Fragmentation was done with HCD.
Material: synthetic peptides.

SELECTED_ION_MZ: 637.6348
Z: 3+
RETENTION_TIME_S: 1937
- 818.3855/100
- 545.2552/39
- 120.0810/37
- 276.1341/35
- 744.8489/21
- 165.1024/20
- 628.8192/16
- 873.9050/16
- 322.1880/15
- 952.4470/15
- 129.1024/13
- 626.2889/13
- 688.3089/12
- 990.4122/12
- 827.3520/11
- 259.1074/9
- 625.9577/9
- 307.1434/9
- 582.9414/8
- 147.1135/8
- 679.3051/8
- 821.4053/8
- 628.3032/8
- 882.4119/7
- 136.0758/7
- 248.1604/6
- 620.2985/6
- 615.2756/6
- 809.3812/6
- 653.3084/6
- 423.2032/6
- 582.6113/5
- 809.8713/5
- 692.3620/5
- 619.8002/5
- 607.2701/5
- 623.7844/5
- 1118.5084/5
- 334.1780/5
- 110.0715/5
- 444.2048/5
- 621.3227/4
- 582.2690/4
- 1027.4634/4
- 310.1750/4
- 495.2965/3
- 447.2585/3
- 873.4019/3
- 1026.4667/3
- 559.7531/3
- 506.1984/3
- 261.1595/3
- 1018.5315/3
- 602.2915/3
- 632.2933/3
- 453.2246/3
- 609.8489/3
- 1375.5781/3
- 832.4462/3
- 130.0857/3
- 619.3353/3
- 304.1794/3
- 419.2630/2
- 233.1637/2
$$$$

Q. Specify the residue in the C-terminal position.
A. It is lysine (K).

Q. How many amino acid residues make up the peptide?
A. The peptide is 14 residues long.

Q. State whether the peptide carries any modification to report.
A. Yes. To report: carbamidomethylation on C13.

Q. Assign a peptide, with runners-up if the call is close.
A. FQFLEQKYGYYHC[Carbamidomethyl]K, 99%

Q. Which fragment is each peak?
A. 110.0715 [imm(H)], 120.0810 [imm(F)], 129.1024 [y1-18], 130.0857 [y1-17], 136.0758 [imm(Y)], 147.1135 [y1], 233.1637 [FL-28 internal], 259.1074 [b2-17], 261.1595 [FL internal], 276.1341 [b2], 307.1434 [y2], 423.2032 [b3], 444.2048 [y3], 559.7531 [y8^2], 607.2701 [y4], 615.2756 [y9-17^2], 623.7844 [y9^2], 679.3051 [y10-18^2], 688.3089 [y10^2], 744.8489 [y11^2], 809.3812 [y12-18^2], 809.8713 [y12-17^2], 818.3855 [y12^2], 827.3520 [y6], 873.4019 [y13-18^2], 882.4119 [y13^2], 990.4122 [y7], 1118.5084 [y8]